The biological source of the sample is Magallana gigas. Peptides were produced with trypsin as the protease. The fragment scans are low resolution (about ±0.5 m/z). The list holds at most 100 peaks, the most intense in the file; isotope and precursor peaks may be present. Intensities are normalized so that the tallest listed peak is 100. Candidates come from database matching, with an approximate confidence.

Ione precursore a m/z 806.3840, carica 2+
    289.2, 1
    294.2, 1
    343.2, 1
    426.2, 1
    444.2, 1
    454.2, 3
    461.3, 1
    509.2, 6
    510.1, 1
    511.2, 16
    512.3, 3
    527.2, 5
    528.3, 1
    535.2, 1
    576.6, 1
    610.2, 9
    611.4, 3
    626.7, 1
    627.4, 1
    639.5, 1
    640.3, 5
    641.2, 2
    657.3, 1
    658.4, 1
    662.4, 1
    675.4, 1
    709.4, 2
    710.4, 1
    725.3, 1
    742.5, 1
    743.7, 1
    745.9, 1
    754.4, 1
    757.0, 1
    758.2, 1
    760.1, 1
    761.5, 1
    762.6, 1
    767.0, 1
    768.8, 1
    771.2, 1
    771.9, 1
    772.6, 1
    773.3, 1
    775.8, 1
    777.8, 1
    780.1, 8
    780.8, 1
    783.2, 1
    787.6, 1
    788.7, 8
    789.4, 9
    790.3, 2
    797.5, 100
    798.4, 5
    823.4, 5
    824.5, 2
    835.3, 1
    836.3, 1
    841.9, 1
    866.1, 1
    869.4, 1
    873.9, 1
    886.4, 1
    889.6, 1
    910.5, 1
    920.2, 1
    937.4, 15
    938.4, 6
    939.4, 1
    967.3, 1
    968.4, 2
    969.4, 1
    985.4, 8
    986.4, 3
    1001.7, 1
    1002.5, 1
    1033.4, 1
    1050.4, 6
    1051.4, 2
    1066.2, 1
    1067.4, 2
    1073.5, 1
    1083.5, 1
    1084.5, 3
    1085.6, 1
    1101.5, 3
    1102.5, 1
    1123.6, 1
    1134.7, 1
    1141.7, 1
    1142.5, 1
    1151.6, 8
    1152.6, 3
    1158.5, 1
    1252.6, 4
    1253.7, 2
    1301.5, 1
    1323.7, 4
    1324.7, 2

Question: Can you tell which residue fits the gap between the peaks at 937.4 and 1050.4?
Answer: The gap is 113.0, which matches leucine or isoleucine (L/I), residue mass 113.1.

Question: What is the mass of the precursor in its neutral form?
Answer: The calculation (m/z − 1.00728) × 2 returns 1610.753 Da.

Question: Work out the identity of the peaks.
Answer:
* 454.2 = y3 +C[Carbamidomethyl]FK
* 511.2 = y4 +G
* 610.2 = y5 +V
* 709.4 = y6 +V
* 823.4 = y7 +N
* 937.4 = y8 +N
* 1050.4 = y9 +L
* 1151.6 = y10 +T
* 1252.6 = y11 +T
* 1323.7 = y12 +A
* 789.4 = b7
* 1101.5 = b10 +NVV
* 985.4 = b9-NH3
* 1084.5 = b10-NH3
* 797.5 = precursor-H2O^2
* 512.3 = y4 isotope
* 611.4 = y5 isotope
* 710.4 = y6 isotope
* 790.3 = b7 isotope
* 824.5 = y7 isotope
* 938.4 = y8 isotope
* 986.4 = b9-NH3 isotope
* 1051.4 = y9 isotope
* 1085.6 = b10-NH3 isotope
* 1102.5 = b10 isotope
* 1152.6 = y10 isotope
* 1253.7 = y11 isotope
* 1324.7 = y12 isotope

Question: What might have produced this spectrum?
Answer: QC[Carbamidomethyl]ATTLNNVVGC[Carbamidomethyl]FK (prob. 0.99)